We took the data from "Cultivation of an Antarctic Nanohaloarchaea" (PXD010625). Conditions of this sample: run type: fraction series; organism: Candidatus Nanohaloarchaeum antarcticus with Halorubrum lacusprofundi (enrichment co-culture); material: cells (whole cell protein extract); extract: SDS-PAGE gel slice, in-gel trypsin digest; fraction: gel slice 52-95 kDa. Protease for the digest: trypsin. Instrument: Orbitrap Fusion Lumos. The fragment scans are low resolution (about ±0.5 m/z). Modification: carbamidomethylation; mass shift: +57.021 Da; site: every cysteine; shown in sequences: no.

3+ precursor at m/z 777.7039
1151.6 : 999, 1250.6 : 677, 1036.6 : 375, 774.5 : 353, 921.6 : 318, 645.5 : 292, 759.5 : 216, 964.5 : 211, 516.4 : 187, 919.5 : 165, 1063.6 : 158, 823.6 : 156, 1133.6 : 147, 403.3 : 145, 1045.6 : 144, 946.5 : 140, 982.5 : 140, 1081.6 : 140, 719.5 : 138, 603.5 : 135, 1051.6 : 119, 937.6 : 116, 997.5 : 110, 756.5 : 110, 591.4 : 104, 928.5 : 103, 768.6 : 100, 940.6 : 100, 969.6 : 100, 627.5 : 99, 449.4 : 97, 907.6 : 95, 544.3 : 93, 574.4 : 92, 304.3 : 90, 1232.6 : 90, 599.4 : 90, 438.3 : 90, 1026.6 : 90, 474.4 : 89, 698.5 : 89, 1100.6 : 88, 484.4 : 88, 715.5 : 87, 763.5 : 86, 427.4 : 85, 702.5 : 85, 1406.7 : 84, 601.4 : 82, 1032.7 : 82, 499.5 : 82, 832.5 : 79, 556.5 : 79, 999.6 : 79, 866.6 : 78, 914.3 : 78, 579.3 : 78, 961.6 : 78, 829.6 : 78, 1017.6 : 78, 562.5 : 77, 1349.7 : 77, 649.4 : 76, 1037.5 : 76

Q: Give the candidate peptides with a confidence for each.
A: TTYTLGGSGSGVVDDFEELVER - 99%

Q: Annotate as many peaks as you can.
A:
y2 +ER 304.3
y3 +V 403.3
y4 +L 516.4
y5 +E 645.5
y6 +E 774.5
y7 +F 921.6
y8 +D 1036.6
y9 +D 1151.6
y10 +V 1250.6
y11 +V 1349.7
y12 +G 1406.7
b11 982.5
b12 +V 1081.6
y5-H2O 627.5
y6-H2O 756.5
y9-H2O 1133.6
y10-H2O 1232.6
b4-H2O 449.4
b5-H2O 562.5
b8-H2O 763.5
b10-H2O 907.6
b11-H2O 964.5
b12-H2O 1063.6
y8 M+1 1037.5

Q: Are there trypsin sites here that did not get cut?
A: The peptide contains none.